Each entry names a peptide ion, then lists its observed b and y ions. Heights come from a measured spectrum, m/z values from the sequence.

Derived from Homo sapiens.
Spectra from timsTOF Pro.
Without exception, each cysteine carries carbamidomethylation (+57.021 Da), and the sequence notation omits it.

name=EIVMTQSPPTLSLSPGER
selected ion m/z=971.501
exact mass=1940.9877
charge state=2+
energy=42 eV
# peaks
1600.800 Th / 244 = y15
1484.766 Th / 47 = b14
1397.734 Th / 212 = b13
1197.618 Th / 321 = b11
1084.534 Th / 285 = b10
983.487 Th / 119 = b9
959.516 Th / 259 = y9
858.468 Th / 254 = y8
745.384 Th / 705 = y7
658.352 Th / 958 = y6
545.268 Th / 741 = y5
458.236 Th / 523 = y4
342.202 Th / 1000 = b3
243.134 Th / 482 = b2

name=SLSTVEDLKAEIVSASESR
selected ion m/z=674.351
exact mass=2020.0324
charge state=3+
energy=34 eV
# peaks
1289.706 Th / 462 = y12
1173.600 Th / 191 = b11
1048.527 Th / 337 = y10
977.490 Th / 417 = y9
910.965 Th / 623 = y17^2+
867.449 Th / 322 = y16^2+
848.447 Th / 261 = y8
845.425 Th / 221 = b8
816.926 Th / 558 = y15^2+
767.391 Th / 457 = y14^2+
735.363 Th / 276 = y7
732.341 Th / 106 = b7
636.295 Th / 1000 = y6
617.314 Th / 216 = b6
588.815 Th / 684 = y11^2+
587.304 Th / 457 = b11^2+
549.263 Th / 407 = y5
489.249 Th / 588 = y9^2+
478.226 Th / 397 = y4
275.135 Th / 467 = y5^2+
201.123 Th / 774 = b2

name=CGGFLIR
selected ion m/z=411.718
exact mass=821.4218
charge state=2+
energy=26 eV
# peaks
662.398 Th / 737 = y6
605.377 Th / 717 = y5
548.355 Th / 625 = y4
422.149 Th / 390 = b4
401.287 Th / 1000 = y3
288.203 Th / 176 = y2
275.081 Th / 839 = b3

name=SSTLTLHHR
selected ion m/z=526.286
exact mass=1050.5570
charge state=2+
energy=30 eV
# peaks
877.500 Th / 283 = y7
776.453 Th / 183 = y6
740.394 Th / 617 = b7
663.369 Th / 292 = y5
562.321 Th / 1000 = y4
490.251 Th / 767 = b5
449.237 Th / 642 = y3
312.178 Th / 492 = y2

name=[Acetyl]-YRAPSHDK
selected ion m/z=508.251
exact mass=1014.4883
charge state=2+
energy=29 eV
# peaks
869.390 Th / 393 = b7
754.363 Th / 538 = b6
654.321 Th / 538 = y6
617.304 Th / 717 = b5
486.231 Th / 779 = y4
399.199 Th / 1000 = y3
262.140 Th / 738 = y2

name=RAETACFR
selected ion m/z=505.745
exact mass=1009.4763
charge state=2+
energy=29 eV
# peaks
854.383 Th / 264 = y7
783.345 Th / 682 = y6
689.304 Th / 918 = b6
654.303 Th / 527 = y5
553.255 Th / 1000 = y4
529.273 Th / 591 = b5
458.236 Th / 600 = b4
228.146 Th / 82 = b2

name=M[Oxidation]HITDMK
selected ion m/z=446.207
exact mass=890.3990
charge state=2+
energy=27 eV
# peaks
744.371 Th / 500 = y6
614.260 Th / 444 = b5
607.312 Th / 500 = y5
494.228 Th / 574 = y4
398.186 Th / 1000 = b3
285.102 Th / 599 = b2

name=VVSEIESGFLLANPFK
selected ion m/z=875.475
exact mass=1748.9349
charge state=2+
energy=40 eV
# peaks
1551.805 Th / 402 = y14
1464.773 Th / 675 = y13
1335.731 Th / 547 = y12
1245.672 Th / 641 = b12
1222.647 Th / 624 = y11
1093.604 Th / 393 = y10
1006.572 Th / 539 = y9
949.551 Th / 470 = y8
948.467 Th / 718 = b9
802.482 Th / 376 = y7
801.399 Th / 812 = b8
744.377 Th / 205 = b7
689.398 Th / 778 = y6
657.345 Th / 530 = b6
576.314 Th / 769 = y5
528.303 Th / 342 = b5
505.277 Th / 581 = y4
415.219 Th / 556 = b4
391.234 Th / 1000 = y3
286.176 Th / 325 = b3

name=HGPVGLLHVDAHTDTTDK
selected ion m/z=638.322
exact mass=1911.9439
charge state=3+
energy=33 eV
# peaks
1352.644 Th / 175 = y12
1239.560 Th / 201 = y11
1102.501 Th / 306 = y10
1025.553 Th / 458 = b10
1003.433 Th / 415 = y9
910.526 Th / 371 = b9
888.450 Th / 681 = y17^2+
888.406 Th / 371 = y8
859.939 Th / 463 = y16^2+
826.413 Th / 437 = b16^2+
817.369 Th / 397 = y7
811.413 Th / 410 = y15^2+
775.889 Th / 118 = b15^2+
761.878 Th / 292 = y14^2+
725.365 Th / 677 = b14^2+
680.310 Th / 271 = y6
676.826 Th / 1000 = y12^2+
674.398 Th / 882 = b7
620.284 Th / 249 = y11^2+
617.328 Th / 175 = b12^2+
579.262 Th / 363 = y5
561.314 Th / 323 = b6
548.799 Th / 441 = b11^2+
513.280 Th / 463 = b10^2+
464.235 Th / 310 = y4
448.230 Th / 533 = b5
444.707 Th / 699 = y8^2+
406.232 Th / 681 = b8^2+
363.187 Th / 725 = y3
262.140 Th / 109 = y2

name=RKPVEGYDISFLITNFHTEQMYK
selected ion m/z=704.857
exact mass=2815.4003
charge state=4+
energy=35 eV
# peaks
1411.667 Th / 222 = y11
1298.583 Th / 393 = y10
1083.493 Th / 265 = y8
1058.563 Th / 210 = b9
945.479 Th / 249 = b8
936.424 Th / 191 = y7
879.930 Th / 416 = y14^2+
830.452 Th / 288 = b7
799.365 Th / 245 = y6
762.879 Th / 716 = y12^2+
706.337 Th / 366 = y11^2+
698.318 Th / 272 = y5
667.389 Th / 311 = b6
649.795 Th / 1000 = y10^2+
610.367 Th / 704 = b5
599.271 Th / 490 = y9^2+
569.275 Th / 471 = y4
481.325 Th / 241 = b4
473.243 Th / 724 = b8^2+
310.176 Th / 529 = y2
241.166 Th / 385 = b4^2+